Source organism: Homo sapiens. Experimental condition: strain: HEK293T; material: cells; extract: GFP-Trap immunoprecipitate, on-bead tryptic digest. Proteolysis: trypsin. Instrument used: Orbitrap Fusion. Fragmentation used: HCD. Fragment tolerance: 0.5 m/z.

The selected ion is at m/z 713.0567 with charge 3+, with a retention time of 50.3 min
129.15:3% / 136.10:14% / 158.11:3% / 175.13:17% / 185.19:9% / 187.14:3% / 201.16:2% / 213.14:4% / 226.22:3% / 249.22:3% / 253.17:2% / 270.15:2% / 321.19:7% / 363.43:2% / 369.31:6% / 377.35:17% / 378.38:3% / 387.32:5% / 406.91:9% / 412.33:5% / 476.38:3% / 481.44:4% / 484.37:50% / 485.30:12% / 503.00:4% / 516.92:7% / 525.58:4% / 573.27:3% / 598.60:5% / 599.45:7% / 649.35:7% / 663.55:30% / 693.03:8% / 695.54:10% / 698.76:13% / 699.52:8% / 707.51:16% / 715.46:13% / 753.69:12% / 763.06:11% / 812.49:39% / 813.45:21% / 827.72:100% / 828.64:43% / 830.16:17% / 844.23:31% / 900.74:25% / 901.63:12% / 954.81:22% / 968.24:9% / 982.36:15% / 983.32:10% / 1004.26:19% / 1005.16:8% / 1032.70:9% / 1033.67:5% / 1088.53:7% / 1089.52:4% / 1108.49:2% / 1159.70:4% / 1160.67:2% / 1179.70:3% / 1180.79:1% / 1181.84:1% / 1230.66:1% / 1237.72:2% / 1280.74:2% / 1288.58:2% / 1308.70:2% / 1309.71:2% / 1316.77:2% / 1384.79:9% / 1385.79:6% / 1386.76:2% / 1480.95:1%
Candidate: IVRDIRPGAAFEPTYIYR
P(correct): 99%
Other contenders: none found
Modifications: none; Formula: C99H153N27O26; Monoisotopic mass: 2136.1480 Da; Explained intensity: 66%; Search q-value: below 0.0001; Protein match: Ubiquitin carboxyl-terminal hydrolase 10 (USP10, Q14694); Residues: 489-506; Species: Homo sapiens; Neutral mass: 2136.148 Da
Fragment annotation:
- Y immonium, 136.10
- y1-NH3, 158.11
- y1, 175.13
- a2 or b3^2, 185.19
- b2, 213.14
- y3^2, 226.22
- y2-NH3, 321.19
- b3, 369.31
- b6^2, 377.35
- y6^2, 406.91
- b4, 484.37
- b4+i, 485.30
- b10^2, 525.58
- b12^2, 663.55
- y12^2, 693.03
- p-H2O^3, 707.51
- y5, 715.46
- b14-H2O^2 or b6, 753.69
- y6, 812.49
- y6+i, 813.45
- y14^2, 827.72
- b15^2, 844.23
- b16^2, 900.74
- b17^2, 982.36
- b10-NH3, 1032.70
- b10-NH3+i, 1033.67
- y8, 1088.53
- y8+i, 1089.52
- y9, 1159.70
- y9+i, 1160.67
- b11-NH3, 1179.70
- b11-NH3+i, 1180.79
- y10, 1230.66
- y12, 1384.79
- y12+i, 1385.79